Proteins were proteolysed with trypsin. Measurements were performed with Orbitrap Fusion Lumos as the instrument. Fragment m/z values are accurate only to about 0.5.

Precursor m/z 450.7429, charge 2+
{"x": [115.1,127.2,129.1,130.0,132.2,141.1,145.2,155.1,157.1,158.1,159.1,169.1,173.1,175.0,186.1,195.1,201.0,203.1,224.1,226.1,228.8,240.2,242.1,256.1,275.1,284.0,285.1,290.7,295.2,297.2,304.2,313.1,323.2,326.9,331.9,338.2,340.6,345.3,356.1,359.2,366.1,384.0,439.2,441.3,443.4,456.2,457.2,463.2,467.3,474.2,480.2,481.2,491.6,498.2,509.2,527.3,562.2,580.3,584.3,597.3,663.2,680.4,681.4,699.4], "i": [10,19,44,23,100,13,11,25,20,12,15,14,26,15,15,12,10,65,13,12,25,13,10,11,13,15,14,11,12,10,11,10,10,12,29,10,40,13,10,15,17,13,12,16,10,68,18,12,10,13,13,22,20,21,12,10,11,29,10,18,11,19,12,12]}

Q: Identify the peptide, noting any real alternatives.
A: {"GPSAANVTAL": "99%"}

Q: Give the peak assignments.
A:
  127.2 a2
  132.2 y1
  155.1 b2
  203.1 y2
  224.1 b3-H2O
  242.1 b3
  295.2 b4-H2O
  304.2 y3
  313.1 b4
  481.2 b6-NH3
  498.2 b6
  580.3 b7-NH3
  597.3 b7